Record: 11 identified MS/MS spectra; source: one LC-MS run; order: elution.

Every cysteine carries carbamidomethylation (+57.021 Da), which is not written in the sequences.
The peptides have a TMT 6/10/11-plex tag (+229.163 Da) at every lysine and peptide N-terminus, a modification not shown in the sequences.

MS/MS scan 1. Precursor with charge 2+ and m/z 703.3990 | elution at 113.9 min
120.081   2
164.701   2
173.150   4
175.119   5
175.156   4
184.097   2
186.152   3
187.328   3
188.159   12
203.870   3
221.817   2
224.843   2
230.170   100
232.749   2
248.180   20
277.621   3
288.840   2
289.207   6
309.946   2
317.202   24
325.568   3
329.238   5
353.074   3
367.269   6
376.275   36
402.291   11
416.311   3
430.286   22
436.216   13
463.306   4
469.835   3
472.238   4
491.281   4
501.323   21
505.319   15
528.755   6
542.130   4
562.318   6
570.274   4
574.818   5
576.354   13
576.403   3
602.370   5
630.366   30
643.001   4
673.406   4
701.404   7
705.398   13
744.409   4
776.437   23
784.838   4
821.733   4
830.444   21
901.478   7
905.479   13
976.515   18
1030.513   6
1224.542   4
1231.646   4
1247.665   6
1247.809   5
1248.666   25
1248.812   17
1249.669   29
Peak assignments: 230.170 -> cleaved tag | 289.207 -> a1 | 317.202 -> b1 | 376.275 -> y1 | 402.291 -> a2 | 430.286 -> b2 | 501.323 -> b3 | 505.319 -> y2 | 576.354 -> y3 | 602.370 -> a4 | 630.366 -> b4 | 673.406 -> a5 | 701.404 -> b5 | 705.398 -> y4 | 776.437 -> y5 | 830.444 -> b6 | 901.478 -> b7 | 905.479 -> y6 | 976.515 -> y7
Proposed peptide: SLAQ(deam)AEAEK (firm)

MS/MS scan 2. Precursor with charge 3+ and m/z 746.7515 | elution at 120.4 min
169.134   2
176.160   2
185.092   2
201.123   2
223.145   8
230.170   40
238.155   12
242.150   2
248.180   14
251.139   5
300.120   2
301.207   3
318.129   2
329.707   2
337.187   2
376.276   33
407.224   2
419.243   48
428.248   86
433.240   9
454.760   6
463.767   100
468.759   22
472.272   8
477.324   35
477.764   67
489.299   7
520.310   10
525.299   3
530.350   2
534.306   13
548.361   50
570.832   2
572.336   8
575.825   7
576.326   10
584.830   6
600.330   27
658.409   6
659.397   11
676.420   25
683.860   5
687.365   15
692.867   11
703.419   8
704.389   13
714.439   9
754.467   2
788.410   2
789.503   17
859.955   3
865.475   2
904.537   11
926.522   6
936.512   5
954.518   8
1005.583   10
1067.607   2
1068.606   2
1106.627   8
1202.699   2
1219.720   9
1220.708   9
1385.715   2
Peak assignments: 230.170 -> cleaved tag | 300.120 -> int TTD-H2O | 301.207 -> b1 | 318.129 -> int TTD | 329.707 -> y4-H2O++ | 376.276 -> y1 | 472.272 -> b3 | 477.324 -> y2 | 530.350 -> y3-H2O | 548.361 -> y3 | 572.336 -> a4 | 600.330 -> b4 | 658.409 -> y4-H2O | 659.397 -> y4-NH3 | 676.420 -> y4 | 687.365 -> b5 | 789.503 -> y5 | 904.537 -> y6 | 954.518 -> b8-CH4SO | 1005.583 -> y7 | 1067.607 -> b9-CH4SO | 1068.606 -> b9-CH4SO iso1 | 1106.627 -> y8 | 1219.720 -> y9
Proposed peptide: AGNQSM(ox)IALTTDLQATK at M+1 (good)

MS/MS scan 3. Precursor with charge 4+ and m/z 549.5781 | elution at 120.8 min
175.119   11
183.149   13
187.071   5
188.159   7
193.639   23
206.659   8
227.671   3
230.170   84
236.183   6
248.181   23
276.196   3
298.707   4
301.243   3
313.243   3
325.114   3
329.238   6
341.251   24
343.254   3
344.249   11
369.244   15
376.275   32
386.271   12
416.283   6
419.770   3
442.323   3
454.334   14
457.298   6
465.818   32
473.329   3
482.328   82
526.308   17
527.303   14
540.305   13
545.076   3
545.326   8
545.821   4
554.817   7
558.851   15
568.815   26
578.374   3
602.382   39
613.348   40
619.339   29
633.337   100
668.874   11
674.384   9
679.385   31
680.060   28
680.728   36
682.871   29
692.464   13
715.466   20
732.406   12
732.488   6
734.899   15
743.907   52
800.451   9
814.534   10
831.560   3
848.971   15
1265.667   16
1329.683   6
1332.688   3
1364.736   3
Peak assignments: 187.071 -> int GE | 193.639 -> b1++ | 230.170 -> cleaved tag | 298.707 -> b3++ | 376.275 -> y1 | 386.271 -> b1 | 416.283 -> y5++ | 419.770 -> b5++ | 465.818 -> y6++ | 482.328 -> b2-NH3 | 540.305 -> b8++ | 545.076 -> precursor-H2O++++ | 545.326 -> precursor-NH3++++ | 558.851 -> y8++ | 568.815 -> b9++ | 602.382 -> y3-NH3 | 633.337 -> b10++ | 679.385 -> y11++ | 682.871 -> b11++ | 692.464 -> b4-NH3 | 715.466 -> y4-NH3 | 732.406 -> b12++ | 732.488 -> y4 | 734.899 -> y12-H2O++ | 743.907 -> y12++ | 800.451 -> y13++ | 814.534 -> y5-NH3 | 831.560 -> y5 | 848.971 -> y14++ | 1265.667 -> b10 | 1364.736 -> b11
Proposed peptide: RIPIED(-h2o)GSGEVVLSRK (good)

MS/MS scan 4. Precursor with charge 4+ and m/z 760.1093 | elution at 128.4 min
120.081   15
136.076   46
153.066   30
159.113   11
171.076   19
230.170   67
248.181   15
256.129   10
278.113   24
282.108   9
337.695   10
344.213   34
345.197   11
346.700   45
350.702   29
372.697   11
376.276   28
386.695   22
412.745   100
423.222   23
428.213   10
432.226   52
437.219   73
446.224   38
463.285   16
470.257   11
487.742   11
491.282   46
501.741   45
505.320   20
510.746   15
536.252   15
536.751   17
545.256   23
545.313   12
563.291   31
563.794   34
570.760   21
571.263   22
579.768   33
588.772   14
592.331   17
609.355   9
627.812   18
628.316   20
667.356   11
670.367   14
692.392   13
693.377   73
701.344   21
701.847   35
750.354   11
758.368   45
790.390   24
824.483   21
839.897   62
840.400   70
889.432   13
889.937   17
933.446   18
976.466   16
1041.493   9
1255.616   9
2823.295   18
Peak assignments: 120.081 -> Imm-F | 136.076 -> Imm-Y | 230.170 -> cleaved tag | 344.213 -> b1 | 376.276 -> y1 | 412.745 -> y4++ | 463.285 -> a2 | 470.257 -> y5++ | 491.282 -> b2 | 505.320 -> y2 | 563.291 -> y7++ | 563.794 -> y7++ iso1 | 592.331 -> b3 | 627.812 -> y8++ | 628.316 -> y8++ iso1 | 701.344 -> y9++ | 701.847 -> y9++ iso1 | 758.368 -> y10++ | 790.390 -> b5-CH4SO | 824.483 -> y4 | 839.897 -> y11++ | 840.400 -> y11++ iso1 | 889.432 -> y12++ | 889.937 -> y12++ iso1 | 976.466 -> y14++
Proposed peptide: NFTM(ox)DTESSVYNFEGEDYREK at M+2 (firm)

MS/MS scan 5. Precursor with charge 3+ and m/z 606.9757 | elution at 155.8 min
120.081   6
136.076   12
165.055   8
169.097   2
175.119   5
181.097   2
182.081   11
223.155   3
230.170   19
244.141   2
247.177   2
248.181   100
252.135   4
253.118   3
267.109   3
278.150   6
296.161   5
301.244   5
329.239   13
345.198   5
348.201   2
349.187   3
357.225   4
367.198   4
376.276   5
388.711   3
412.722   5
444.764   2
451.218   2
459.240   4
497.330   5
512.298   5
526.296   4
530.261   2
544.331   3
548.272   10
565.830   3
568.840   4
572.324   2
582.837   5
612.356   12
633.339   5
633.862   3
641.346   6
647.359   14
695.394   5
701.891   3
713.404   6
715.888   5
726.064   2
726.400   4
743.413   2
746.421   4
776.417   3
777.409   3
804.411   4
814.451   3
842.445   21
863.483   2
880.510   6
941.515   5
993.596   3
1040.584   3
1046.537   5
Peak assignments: 136.076 -> Imm-Y | 182.081 -> y1 | 230.170 -> cleaved tag | 253.118 -> y2 | 278.150 -> int PPT-H2O | 296.161 -> int PPT | 301.244 -> a1 | 329.239 -> b1 | 367.198 -> int APPT | 451.218 -> y4 | 497.330 -> b3 | 530.261 -> y5-H2O | 548.272 -> y5 | 612.356 -> b4 | 695.394 -> b5-H2O | 713.404 -> b5 | 814.451 -> a6 | 842.445 -> b6 | 941.515 -> b7 | 1040.584 -> b8
Proposed peptide: VPADTEVVCAPPTAY (firm)

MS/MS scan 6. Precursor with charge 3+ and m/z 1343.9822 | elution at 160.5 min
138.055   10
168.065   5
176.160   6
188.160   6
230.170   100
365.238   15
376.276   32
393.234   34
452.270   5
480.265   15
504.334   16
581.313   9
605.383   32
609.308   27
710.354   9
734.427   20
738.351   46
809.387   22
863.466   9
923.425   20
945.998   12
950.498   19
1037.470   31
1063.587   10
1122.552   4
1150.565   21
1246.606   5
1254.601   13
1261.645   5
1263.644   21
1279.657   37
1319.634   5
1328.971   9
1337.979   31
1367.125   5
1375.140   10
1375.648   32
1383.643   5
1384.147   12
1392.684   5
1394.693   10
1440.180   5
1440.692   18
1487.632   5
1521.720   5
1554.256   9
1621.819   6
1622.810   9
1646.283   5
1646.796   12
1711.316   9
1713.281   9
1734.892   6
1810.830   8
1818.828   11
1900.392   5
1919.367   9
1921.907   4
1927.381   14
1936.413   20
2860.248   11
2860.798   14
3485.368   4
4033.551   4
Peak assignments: 230.170 -> cleaved tag | 365.238 -> a1 | 376.276 -> y1 | 393.234 -> b1 | 452.270 -> a2 | 480.265 -> b2 | 504.334 -> y2 | 581.313 -> a3 | 605.383 -> y3 | 609.308 -> b3 | 710.354 -> a4 | 734.427 -> y4 | 738.351 -> b4 | 809.387 -> b5 | 863.466 -> y5 | 923.425 -> b6 | 945.998 -> y15++ | 950.498 -> y6 | 1037.470 -> b7 | 1063.587 -> y7 | 1150.565 -> b8 | 1246.606 -> b9-NH3 | 1254.601 -> y20++ | 1261.645 -> y9-H2O | 1263.644 -> b9 | 1279.657 -> y9 | 1337.979 -> precursor-NH3+++ | 1367.125 -> b22-NH3++ | 1375.140 -> y22-NH3++ | 1375.648 -> b22++ | 1383.643 -> y22++ | 1384.147 -> y22++ iso1 | 1392.684 -> b10 | 1394.693 -> y10 | 1440.180 -> b23++ | 1440.692 -> b23++ iso1 | 1521.720 -> b11 | 1621.819 -> y13 | 1622.810 -> y13 iso1 | 1646.283 -> y27++ | 1646.796 -> y27++ iso1 | 1734.892 -> y14 | 1810.830 -> b13 | 1818.828 -> y30++
Proposed peptide: YSEEANNLIEECEQAERLGAVDESLSEETQK at M+1 (firm)

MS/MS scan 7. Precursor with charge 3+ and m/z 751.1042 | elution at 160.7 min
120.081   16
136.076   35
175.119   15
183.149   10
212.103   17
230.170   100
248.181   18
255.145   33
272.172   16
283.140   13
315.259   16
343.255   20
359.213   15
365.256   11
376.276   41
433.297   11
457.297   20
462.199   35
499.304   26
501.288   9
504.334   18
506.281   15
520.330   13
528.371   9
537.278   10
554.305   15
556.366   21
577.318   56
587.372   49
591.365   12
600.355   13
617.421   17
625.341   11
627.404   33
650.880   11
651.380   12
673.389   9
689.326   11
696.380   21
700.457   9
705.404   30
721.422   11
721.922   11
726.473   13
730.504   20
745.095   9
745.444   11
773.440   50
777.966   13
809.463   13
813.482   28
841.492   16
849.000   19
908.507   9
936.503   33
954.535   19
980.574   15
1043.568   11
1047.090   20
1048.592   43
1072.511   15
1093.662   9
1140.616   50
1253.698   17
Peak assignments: 120.081 -> Imm-F | 136.076 -> Imm-Y | 230.170 -> cleaved tag | 359.213 -> b1 | 376.276 -> y1 | 504.334 -> y2 | 506.281 -> b2 | 577.318 -> b3 | 617.421 -> y3 | 730.504 -> y4 | 745.095 -> precursor-NH3+++ | 745.444 -> a5 | 773.440 -> b5 | 908.507 -> a6 | 936.503 -> b6
Proposed peptide: EFAPVYPIM(ox)VQLLQK at M+1 (good) / EFAPVYP(ox)IMVQLLQK at M+1 (speculative)
Apparently also in the isolation window: INVAVDRLPSFLAAPNAPR (3+, m/z 750.77): 175.119 -> y1 | 272.172 -> y2 | 457.297 -> b2 | 554.305 -> y5 | 556.366 -> b3 | 625.341 -> y6 | 627.404 -> b4 | 696.380 -> y7 | 726.473 -> b5 | 809.463 -> y8 | 1043.568 -> y10 | 1140.616 -> y11 | 1253.698 -> y12

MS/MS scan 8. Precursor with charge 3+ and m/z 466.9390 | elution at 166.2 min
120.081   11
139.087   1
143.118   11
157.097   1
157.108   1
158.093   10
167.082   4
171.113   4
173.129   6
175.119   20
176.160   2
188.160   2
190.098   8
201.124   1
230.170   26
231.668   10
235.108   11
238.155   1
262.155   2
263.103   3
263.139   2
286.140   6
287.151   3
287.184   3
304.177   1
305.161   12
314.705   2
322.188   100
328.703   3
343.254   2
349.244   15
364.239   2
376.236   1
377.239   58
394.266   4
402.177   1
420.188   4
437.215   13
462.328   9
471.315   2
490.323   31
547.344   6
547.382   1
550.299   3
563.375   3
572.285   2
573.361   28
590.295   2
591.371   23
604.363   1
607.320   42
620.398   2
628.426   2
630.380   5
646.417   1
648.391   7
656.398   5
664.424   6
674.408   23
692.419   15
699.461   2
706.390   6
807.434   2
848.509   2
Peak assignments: 120.081 -> Imm-F | 143.118 -> int GI-CO | 157.097 -> int VG | 157.108 -> y1-H2O | 158.093 -> y1-NH3 | 171.113 -> int GI | 173.129 -> int TV-CO | 175.119 -> y1 | 201.124 -> int TV | 230.170 -> cleaved tag | 235.108 -> int DF-CO | 263.103 -> int DF | 286.140 -> int GID | 304.177 -> y2-H2O | 305.161 -> y2-NH3 | 322.188 -> y2 | 349.244 -> a1 | 377.239 -> b1 | 420.188 -> y3-NH3 | 437.215 -> y3 | 462.328 -> a2 | 490.323 -> b2 | 550.299 -> y4 | 563.375 -> a3 | 573.361 -> b3-H2O | 590.295 -> y5-NH3 | 591.371 -> b3 | 607.320 -> y5 | 664.424 -> a4 | 674.408 -> b4-H2O | 692.419 -> b4 | 706.390 -> y6 | 807.434 -> y7 | 848.509 -> b6
Proposed peptide: FITTVGIDFR at M+1 (firm)

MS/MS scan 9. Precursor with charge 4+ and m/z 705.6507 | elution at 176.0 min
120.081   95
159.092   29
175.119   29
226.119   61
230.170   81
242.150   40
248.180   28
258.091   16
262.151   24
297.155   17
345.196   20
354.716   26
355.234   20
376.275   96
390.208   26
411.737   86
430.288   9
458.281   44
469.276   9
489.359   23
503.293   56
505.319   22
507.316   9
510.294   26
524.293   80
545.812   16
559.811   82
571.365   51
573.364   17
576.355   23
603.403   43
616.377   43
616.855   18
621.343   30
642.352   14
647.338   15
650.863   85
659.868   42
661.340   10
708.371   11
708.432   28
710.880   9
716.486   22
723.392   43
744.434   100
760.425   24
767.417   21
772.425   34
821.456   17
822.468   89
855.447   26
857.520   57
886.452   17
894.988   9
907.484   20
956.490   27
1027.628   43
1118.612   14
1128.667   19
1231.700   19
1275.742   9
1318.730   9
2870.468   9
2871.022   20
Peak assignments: 120.081 -> Imm-F | 175.119 -> y1 | 226.119 -> int PQ | 230.170 -> cleaved tag | 242.150 -> int LQ | 262.151 -> y2 | 297.155 -> int PQA | 345.196 -> b1 | 354.716 -> b4++ | 355.234 -> int ILQ | 390.208 -> y3 | 411.737 -> b5++ | 430.288 -> a2 | 458.281 -> b2 | 503.293 -> y4 | 524.293 -> b7++ | 559.811 -> b8++ | 571.365 -> b3 | 616.377 -> y5 | 650.863 -> b10-H2O++ | 659.868 -> b10++ | 744.434 -> y6 | 772.425 -> b12++ | 822.468 -> b5 | 857.520 -> y7 | 1027.628 -> y9 | 1118.612 -> b8 | 1128.667 -> y10 | 1231.700 -> b9 | 1275.742 -> y11 | 1318.730 -> b10
Proposed peptide: DIIHNPQALSPQFTGILQLLQSR at M+1 (firm)

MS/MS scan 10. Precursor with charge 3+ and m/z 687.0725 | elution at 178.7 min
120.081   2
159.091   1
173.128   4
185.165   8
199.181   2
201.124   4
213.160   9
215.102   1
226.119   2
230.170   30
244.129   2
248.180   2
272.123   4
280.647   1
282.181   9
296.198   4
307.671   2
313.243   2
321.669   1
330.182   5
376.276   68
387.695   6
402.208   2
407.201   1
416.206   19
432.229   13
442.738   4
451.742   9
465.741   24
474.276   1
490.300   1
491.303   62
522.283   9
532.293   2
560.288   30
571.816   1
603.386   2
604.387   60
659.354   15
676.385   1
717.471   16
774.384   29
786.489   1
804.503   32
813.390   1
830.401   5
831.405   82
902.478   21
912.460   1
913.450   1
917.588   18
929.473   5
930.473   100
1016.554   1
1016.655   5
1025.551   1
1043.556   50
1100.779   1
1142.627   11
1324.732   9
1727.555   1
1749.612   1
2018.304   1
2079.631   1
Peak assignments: 173.128 -> int LS-CO | 185.165 -> int VL-CO | 201.124 -> int LS | 213.160 -> int VL | 215.102 -> int VN(deam) | 230.170 -> cleaved tag | 272.123 -> int VN(deam)G | 376.276 -> y1 | 432.229 -> b2 | 474.276 -> y2-NH3 | 491.303 -> y2 | 532.293 -> a3 | 560.288 -> b3 | 604.387 -> y3 | 659.354 -> b4 | 717.471 -> y4 | 774.384 -> b5 | 786.489 -> y5-H2O | 804.503 -> y5 | 813.390 -> b6-H2O | 831.405 -> b6 | 902.478 -> a7 | 912.460 -> b7-H2O | 913.450 -> b7-NH3 | 917.588 -> y6 | 930.473 -> b7 | 1016.655 -> y7 | 1025.551 -> b8-H2O | 1043.556 -> b8 | 1142.627 -> b9 | 1324.732 -> b11-H2O
Proposed peptide: SDQVN(deam)GVLVLSLLDK (firm)

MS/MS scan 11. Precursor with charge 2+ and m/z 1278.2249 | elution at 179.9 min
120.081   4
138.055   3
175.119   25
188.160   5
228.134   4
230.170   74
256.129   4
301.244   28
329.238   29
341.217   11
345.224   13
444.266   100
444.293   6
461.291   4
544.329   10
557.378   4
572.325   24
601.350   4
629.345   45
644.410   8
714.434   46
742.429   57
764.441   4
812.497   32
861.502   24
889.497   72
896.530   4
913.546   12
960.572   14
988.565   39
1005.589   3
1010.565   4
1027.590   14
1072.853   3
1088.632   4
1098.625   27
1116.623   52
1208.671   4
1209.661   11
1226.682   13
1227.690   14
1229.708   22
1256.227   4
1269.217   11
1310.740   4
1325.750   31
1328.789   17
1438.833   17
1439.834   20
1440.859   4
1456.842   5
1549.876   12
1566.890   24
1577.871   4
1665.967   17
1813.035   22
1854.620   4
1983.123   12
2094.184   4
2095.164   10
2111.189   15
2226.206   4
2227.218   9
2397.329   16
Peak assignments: 120.081 -> Imm-F | 175.119 -> y1 | 228.134 -> int VQ | 230.170 -> cleaved tag | 256.129 -> int PAS | 301.244 -> a1 | 329.238 -> b1 | 341.217 -> int VQL | 345.224 -> y3 | 444.266 -> b2 | 444.293 -> y4 | 544.329 -> a3 | 557.378 -> y5 | 572.325 -> b3 | 601.350 -> a4 | 629.345 -> b4 | 644.410 -> y6 | 714.434 -> a5 | 742.429 -> b5 | 812.497 -> y8 | 861.502 -> a6 | 889.497 -> b6 | 913.546 -> y9 | 960.572 -> a7 | 988.565 -> b7 | 1010.565 -> y10-NH3 | 1027.590 -> y10 | 1088.632 -> a8 | 1098.625 -> y11 | 1116.623 -> b8 | 1208.671 -> y12-H2O | 1209.661 -> y12-NH3 | 1226.682 -> y12 | 1227.690 -> y12 iso1 | 1229.708 -> b9 | 1269.217 -> precursor-NH3++ | 1325.750 -> y13 | 1328.789 -> b10 | 1438.833 -> y14 | 1439.834 -> y14 iso1 | 1456.842 -> b11 | 1549.876 -> y15-NH3 | 1566.890 -> y15 | 1665.967 -> y16 | 1813.035 -> y17 | 1983.123 -> y19 | 2111.189 -> b18 | 2226.206 -> y21 | 2227.218 -> y21 iso1
Proposed peptide: VDQGLFVQLVQANTPASLVGLR at M+1 (good)

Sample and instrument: In terms of species, the sample is from Homo sapiens. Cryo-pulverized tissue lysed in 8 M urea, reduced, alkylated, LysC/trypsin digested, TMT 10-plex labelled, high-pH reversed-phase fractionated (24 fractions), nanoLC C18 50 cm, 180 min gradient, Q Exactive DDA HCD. Conditions of this sample: material: lung tissue; clinical group: never-smoker lung adenocarcinoma without EGFR or ALK alteration; extract: tryptic peptides, high-pH reversed-phase fraction, global proteome; fraction: 23. Cleaved with trypsin. Tandem mass spectra were obtained on Q Exactive by means of HCD fragmentation.